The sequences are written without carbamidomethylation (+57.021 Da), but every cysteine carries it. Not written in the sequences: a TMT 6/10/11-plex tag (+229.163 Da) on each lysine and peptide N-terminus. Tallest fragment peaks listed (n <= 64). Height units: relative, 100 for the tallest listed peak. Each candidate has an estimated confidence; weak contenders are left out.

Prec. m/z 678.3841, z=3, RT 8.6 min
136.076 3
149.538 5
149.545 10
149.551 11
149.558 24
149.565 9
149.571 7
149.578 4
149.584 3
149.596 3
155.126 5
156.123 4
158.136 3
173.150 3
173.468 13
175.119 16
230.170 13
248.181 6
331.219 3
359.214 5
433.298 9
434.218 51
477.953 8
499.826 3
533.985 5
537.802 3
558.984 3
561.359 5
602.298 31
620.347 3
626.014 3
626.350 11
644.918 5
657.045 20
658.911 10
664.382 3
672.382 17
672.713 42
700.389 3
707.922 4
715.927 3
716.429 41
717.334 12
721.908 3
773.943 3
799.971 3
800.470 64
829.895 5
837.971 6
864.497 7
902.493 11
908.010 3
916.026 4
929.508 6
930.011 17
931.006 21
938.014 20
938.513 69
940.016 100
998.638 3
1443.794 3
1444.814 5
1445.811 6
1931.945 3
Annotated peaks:
| m/z | ion |
|---|---|
| 175.119 | y1 |
| 434.218 | y3 |
| 717.334 | y6 |
| 537.802 | y7^2 |
| 716.429 | y8^2 |
| 477.953 | y8^3 |
| 773.943 | y9^2 |
| 837.971 | y10^2 |
| 558.984 | y10^3 |
| 359.214 | b1 |
| 602.298 | b3 |
| 658.911 | b5^2 |
| 800.470 | b8^2 |
| 864.497 | b9^2 |
| 930.011 | b10^2 |
| 707.922 | y8-NH3^2 |
| 331.219 | a1 |
| 672.382 | precursor-H2O^3 |
| 672.713 | precursor-NH3^3 |
| 230.170 | cleaved tag |
Candidate sequences:
1. EQDKKPADQMR: almost certain
Modified residues: only the fixed ones
Formula: C78[13C]12H152N21[15N]3O26S
Calculated monoisotopic mass: 2032.1344 Da
Matched intensity: 44%
Backbone bonds with an ion: 8 of 10
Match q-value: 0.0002
Protein match: Putative SCP160 protein (CTHT_0044100, G0S906)
Taxon: Chaetomium thermophilum
Observed mass: 2032.130 Da
Order taken from the database: P6-D8

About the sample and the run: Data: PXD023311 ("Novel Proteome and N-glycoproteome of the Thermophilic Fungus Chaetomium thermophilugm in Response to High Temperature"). Taxonomy: Thermochaetoides thermophila. Sample conditions: strain: CGMCC 3.17990; material: mycelium; medium: CCM medium; time: 3 days growth; temperature: 30, 50 and 55 °C mixed in one TMT set; fraction: 15. The proteins had been digested by trypsin. The mass spectrometer used was Q Exactive Plus, with HCD as the fragmentation method.